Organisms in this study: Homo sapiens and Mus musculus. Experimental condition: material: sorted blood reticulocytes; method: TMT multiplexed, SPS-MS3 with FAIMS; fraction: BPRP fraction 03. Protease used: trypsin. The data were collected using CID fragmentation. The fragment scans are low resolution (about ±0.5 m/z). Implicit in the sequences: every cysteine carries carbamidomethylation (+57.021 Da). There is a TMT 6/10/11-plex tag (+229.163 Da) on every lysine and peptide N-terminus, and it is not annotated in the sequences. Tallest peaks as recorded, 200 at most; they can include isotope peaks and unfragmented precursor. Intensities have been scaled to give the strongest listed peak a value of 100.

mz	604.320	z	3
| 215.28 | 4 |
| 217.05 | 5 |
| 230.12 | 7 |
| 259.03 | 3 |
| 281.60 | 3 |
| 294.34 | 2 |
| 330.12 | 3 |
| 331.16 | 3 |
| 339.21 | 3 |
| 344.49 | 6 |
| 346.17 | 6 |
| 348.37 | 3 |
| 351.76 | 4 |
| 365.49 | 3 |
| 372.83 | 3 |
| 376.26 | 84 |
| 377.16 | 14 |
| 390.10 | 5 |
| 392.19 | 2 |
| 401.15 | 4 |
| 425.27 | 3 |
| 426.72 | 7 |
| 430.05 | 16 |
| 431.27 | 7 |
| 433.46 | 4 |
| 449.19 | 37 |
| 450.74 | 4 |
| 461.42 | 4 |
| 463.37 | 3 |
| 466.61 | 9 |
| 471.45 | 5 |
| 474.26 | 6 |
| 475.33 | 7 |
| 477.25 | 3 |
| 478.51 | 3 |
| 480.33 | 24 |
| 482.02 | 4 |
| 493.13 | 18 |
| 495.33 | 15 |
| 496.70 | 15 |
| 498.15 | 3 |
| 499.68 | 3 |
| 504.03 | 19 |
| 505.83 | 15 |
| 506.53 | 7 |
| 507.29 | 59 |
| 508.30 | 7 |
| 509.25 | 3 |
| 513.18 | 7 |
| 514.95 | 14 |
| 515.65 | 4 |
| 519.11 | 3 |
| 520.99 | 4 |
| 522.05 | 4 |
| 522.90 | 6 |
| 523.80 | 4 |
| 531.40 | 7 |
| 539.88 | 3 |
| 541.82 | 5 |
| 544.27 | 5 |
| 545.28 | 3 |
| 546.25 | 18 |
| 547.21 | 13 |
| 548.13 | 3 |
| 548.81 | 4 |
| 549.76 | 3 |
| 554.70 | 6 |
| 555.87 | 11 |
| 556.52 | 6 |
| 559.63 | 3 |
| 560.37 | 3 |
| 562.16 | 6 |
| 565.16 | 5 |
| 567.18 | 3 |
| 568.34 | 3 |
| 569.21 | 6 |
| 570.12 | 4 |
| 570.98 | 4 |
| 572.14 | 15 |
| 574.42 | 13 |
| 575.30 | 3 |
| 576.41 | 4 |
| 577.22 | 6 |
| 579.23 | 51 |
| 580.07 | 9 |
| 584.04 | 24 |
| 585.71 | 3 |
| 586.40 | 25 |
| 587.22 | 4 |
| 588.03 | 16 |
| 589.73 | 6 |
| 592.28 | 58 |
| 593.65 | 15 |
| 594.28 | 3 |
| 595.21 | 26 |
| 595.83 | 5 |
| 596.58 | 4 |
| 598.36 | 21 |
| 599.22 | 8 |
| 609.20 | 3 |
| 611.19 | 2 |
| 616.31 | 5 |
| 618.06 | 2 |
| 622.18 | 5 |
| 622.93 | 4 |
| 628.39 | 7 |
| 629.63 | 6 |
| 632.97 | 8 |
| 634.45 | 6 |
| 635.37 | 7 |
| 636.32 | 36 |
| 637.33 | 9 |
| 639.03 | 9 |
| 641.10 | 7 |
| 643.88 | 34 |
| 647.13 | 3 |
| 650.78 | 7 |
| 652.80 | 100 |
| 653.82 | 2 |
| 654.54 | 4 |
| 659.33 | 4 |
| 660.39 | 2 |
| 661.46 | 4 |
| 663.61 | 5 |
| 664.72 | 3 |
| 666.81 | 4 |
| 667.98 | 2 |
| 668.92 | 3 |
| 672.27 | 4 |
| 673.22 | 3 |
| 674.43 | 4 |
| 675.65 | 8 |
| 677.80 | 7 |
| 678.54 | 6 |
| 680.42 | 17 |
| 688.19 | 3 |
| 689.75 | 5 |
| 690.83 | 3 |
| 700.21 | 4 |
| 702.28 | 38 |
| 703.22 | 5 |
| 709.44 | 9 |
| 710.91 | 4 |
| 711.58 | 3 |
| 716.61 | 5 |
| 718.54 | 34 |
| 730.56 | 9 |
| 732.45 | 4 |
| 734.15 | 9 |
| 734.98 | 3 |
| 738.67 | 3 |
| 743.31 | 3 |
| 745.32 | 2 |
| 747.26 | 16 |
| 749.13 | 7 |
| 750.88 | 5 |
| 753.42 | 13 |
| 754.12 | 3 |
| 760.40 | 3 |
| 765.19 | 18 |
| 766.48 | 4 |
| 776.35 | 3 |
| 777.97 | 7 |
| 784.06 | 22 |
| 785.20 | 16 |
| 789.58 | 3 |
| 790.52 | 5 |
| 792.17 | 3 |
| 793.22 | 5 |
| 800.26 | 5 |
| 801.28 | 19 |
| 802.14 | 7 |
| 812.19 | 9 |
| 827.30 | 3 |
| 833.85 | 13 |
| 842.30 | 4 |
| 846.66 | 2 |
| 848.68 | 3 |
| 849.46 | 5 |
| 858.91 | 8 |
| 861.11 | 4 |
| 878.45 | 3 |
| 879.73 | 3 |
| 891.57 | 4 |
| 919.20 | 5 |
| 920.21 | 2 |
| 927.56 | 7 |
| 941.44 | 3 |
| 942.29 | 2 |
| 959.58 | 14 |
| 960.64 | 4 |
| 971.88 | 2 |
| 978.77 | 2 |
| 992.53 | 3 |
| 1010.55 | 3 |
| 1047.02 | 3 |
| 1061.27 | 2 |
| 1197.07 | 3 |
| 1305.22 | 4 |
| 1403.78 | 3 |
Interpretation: ACLQVGTSEEMK, 99%
PTMs: only the fixed ones
Formula: C70[13C]8H133N17[15N]2O25S2
Calculated monoisotopic mass: 1809.9371 Da
Share of listed intensity explained: 38%
Cleavages seen: 8 of 11
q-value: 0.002
Protein: Nuclear pore complex protein Nup214 (Nup214, Q80U93)
Position in protein: 721-732
Observed mass: 1809.938 Da
Ion assignments:
| m/z | ion |
|---|---|
| 376.26 | y1 |
| 507.29 | y2 |
| 636.32 | y3 |
| 505.83 | y7^2+ |
| 675.65 | y10^2+ |
| 702.28 | b4 |
| 801.28 | b5 |
| 430.05 | b6^2+ |
| 959.58 | b7 |
| 480.33 | b7^2+ |
| 652.80 | b10^2+ |
| 718.54 | b11^2+ |
| 496.70 | y7-H2O^2+ |
| 514.95 | b8-H2O^2+ |
| 579.23 | b9-H2O^2+ |
| 643.88 | b10-H2O^2+ |
| 709.44 | b11-H2O^2+ |
| 546.25 | a3 or y8-H2O^2+ |
| 598.36 | prec-H2O^3+ |
| 377.16 | y1 isotope |
| 508.30 | y2 isotope |
| 637.33 | y3 isotope |
| 703.22 | b4 isotope |
| 802.14 | b5 isotope |
| 960.64 | b7 isotope |